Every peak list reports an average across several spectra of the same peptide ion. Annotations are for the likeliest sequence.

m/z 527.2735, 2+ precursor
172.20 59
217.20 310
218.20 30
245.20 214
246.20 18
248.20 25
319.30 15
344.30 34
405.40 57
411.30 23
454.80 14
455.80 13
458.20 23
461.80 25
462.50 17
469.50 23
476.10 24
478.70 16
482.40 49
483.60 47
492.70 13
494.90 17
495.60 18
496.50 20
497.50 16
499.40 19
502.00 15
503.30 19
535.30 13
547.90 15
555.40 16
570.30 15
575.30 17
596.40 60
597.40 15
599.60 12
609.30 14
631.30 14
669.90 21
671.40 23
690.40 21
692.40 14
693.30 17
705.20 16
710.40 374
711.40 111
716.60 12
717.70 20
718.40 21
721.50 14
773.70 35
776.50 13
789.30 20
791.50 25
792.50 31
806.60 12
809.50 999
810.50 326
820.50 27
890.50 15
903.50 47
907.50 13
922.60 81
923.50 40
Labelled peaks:
809.50  y7
710.40  y6
810.50  y7 13C
217.20  a2
245.20  b2
711.40  y6 13C
922.60  y8
596.40  y5
405.40  y7²⁺
482.40  y4
923.50  y8 13C
344.30  b3
792.50  y7-NH3
248.20  y2
791.50  y7-H2O
461.80  y8²⁺
458.20  b4
718.40  b6-NH3
597.40  y5 13C
ID: MIVNNYATK
How sure: 0.99
Elemental formula: C46H76N12O14S
Monoisotopic mass: 1052.5325 Da
Intensity explained: 76%
Bond coverage: 6 of 8
Protein's organism: Schizosaccharomyces pombe
Order taken from the database: Y6-A7, T8-K9

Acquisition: The sample material stems from Schizosaccharomyces pombe. Tandem mass spectra were obtained by CID. Fragment masses are of low resolution, good to about 0.5 m/z.